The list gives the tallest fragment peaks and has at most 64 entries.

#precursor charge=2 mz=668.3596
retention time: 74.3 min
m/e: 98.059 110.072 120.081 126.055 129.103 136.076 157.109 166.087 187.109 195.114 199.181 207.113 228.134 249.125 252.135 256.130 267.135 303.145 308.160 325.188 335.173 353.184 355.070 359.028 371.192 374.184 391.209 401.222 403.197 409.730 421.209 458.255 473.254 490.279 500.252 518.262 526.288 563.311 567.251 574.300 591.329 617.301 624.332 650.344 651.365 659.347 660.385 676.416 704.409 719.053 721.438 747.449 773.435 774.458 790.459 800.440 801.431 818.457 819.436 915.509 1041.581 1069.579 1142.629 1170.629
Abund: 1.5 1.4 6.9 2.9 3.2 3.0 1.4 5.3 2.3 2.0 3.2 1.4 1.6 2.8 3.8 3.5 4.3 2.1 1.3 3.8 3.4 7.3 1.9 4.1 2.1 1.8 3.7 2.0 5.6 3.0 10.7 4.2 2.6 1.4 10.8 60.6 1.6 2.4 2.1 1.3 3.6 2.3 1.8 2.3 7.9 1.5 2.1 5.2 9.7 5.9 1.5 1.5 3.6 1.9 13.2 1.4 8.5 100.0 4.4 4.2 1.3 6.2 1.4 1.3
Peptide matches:
#1 AYRVTLNPPGTF [0.99]
Theoretical neutral mass: 1334.6983 Da; Matched intensity: 82%; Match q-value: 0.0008; Order taken from the database: A1-R3, P9-G10
Ions assigned:
| m/z | ion |
|---|---|
| 818.457 | b7 |
| 518.262 | y5 |
| 790.459 | a7 |
| 500.252 | y5-H2O |
| 421.209 | y4 |
| 704.409 | b6 |
| 801.431 | b7-NH3 |
| 353.184 | internal PPGT |
| 120.081 | F immonium |
| 1069.579 | b10 |
| 403.197 | y4-H2O |
| 166.087 | y1 |
| 676.416 | a6 |
| 267.135 | y2 |
| 458.255 | b8++ |
| 915.509 | b8 |
| 325.188 | internal LNP |
| 252.135 | internal PPG |
| 391.209 | b3 |
| 591.329 | b5 |
| 256.130 | internal PGT |
| 409.730 | b7++ |
| 136.076 | Y immonium |
| 249.125 | y2-H2O |
| 473.254 | b4-NH3 |
| 195.114 | internal PP |
| 624.332 | y11-NH3++ |
| 374.184 | b3-NH3 |
| 526.288 | b10-H2O++ |
| 228.134 | internal LN |
| 659.347 | precursor-H2O++ |
| 207.113 | a2 |
| 490.279 | b4 |
| 1142.629 | a11 |
| 800.440 | b7-H2O |
| 574.300 | b5-NH3 |
| 1170.629 | b11 |
| 1041.581 | a10 |

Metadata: In terms of species, the sample is from Homo sapiens. The sample: extract: MHC class I immunoprecipitated peptides. There was no protease digestion in this experiment. The measurements were made on orbitrap.